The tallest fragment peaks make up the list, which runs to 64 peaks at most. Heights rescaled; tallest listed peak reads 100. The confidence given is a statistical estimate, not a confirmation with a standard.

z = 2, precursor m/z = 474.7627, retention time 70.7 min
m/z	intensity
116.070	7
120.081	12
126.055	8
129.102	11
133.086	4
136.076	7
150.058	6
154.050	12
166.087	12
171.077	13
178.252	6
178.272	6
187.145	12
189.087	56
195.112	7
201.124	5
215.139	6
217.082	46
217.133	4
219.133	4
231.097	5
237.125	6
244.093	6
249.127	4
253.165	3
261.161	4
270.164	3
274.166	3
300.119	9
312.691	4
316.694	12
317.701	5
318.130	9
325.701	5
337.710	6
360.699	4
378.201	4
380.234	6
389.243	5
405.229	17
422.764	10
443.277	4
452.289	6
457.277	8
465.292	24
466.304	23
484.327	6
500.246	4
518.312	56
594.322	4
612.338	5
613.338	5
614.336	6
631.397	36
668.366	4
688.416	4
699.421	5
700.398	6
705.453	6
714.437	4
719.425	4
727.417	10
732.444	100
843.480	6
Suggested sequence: SETLLRVM - 0.99
Mods: none
Molecular formula: C40H73N11O13S
Calculated mass: 947.5110 Da
Explained intensity: 54%
Cleavages seen: 6 of 7
Protein: RRP12-like protein (RRP12, Q5JTH9)
Taxon: Homo sapiens
Fragment assignments: y1 = 150.058 | y2 = 249.127 | y3 = 405.229 | y4 = 518.312 | y5 = 631.397 | y6 = 732.444 | b2 = 217.082 | b3 = 318.130 | b6 = 700.398 | y6-18 = 714.437 | y7-18 = 843.480 | b3-18 = 300.119 | a2 = 189.087 | int TL-28 = 187.145 | int TL = 215.139 | int ET = 231.097 | int TLLR = 484.327

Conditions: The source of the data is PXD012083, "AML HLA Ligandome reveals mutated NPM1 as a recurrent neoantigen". The sample material stems from Homo sapiens. Sample details: clinical group: acute myeloid leukemia; extract: HLA-bound peptides (immunoprecipitation). No enzymatic digestion preceded the measurement of these peptides. The fragmentation method was HCD.